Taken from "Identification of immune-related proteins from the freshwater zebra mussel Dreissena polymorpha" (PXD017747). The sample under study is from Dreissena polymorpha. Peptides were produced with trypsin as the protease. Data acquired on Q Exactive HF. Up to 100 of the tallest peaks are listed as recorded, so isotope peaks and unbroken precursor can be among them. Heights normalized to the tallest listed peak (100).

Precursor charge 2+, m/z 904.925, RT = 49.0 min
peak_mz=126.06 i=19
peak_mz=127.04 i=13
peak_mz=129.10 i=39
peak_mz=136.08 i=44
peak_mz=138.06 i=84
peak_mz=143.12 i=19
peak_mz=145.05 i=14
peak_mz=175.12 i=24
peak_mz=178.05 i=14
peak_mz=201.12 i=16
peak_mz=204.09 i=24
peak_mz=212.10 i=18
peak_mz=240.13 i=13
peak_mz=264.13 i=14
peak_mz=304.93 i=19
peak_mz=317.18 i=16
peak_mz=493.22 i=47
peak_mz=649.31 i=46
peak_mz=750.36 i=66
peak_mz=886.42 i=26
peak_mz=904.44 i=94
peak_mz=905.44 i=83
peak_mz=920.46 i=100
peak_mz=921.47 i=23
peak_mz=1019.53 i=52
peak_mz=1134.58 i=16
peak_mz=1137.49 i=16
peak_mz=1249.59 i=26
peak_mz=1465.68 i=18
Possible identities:
- GISSGSADDVGITGVGTC(cam)R	probable, 90%
Formula: C71H121N23O30S | Calculated mass: 1807.8370 Da | Share of listed intensity explained: 42% | Backbone bonds with an ion: 8 of 18 | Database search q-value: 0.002 | Precursor neutral mass: 1807.835 Da | Order not shown by the fragments: G1-A7, G11-I12, G14-V15, G16-C18
Peak annotations:
y1	175.12
y4	493.22
y6	649.31
y7	750.36
y9	920.46
y10	1019.53
y11	1134.58
y12	1249.59
b3-H2O	240.13
a2	143.12
int. IS	201.12